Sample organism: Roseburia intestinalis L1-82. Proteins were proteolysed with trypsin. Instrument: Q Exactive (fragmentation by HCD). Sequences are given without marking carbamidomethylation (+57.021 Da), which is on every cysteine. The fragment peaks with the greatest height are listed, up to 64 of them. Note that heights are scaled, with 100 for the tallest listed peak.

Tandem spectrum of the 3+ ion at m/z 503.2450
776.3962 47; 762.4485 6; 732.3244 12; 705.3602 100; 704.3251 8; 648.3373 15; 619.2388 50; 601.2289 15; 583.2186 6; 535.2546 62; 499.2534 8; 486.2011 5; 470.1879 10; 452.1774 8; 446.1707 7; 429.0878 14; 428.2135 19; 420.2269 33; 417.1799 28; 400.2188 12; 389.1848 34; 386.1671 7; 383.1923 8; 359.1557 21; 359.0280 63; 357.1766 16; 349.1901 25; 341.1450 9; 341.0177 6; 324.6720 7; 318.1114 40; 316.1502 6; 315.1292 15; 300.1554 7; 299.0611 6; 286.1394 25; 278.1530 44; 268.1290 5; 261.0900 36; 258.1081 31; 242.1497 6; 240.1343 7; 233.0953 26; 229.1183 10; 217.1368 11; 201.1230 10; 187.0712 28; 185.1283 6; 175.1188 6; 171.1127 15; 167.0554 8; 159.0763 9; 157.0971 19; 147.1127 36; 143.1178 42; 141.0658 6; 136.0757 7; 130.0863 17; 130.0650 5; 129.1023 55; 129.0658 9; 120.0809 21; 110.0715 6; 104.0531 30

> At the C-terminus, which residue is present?
It is lysine (K).

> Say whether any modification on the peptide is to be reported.
No, there is none to report.

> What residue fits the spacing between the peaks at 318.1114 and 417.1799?
The residue mass of valine (V) is 99.0684, which matches the gap of 99.0685.

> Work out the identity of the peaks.
147.11 -> y1 +K, 278.15 -> y2 +M, 349.19 -> y3 +A, 420.23 -> y4 +A, 535.25 -> y5 +D, 268.13 -> y5(2+), 648.34 -> y6 +I, 324.67 -> y6(2+), 705.36 -> y7 +G, 776.40 -> y8 +A, 261.09 -> b2 +ME, 318.11 -> b3 +G, 417.18 -> b4 +V, 619.24 -> b6 +SD, 732.32 -> b7 +I, 129.10 -> y1-H2O, 130.09 -> y1-NH3, 486.20 -> b5-H2O, 601.23 -> b6-H2O, 233.10 -> a2, 389.18 -> a4, 704.33 -> a7, 129.07 -> internal AG, 143.12 -> internal GI-CO, 157.10 -> internal GV, 159.08 -> internal EG-CO, 171.11 -> internal GI, 185.13 -> internal IA, 187.07 -> internal EG, 201.12 -> internal DI-CO, 229.12 -> internal DI, 242.15 -> internal IAG, 258.11 -> internal DAA, 286.14 -> internal EGV, 300.16 -> internal DIA, 316.15 -> internal SDI, 357.18 -> internal DIAG, 359.16 -> internal GVSD, 104.05 -> Imm-M

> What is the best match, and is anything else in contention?
MEGVSDIAGIDAAMK - 0.99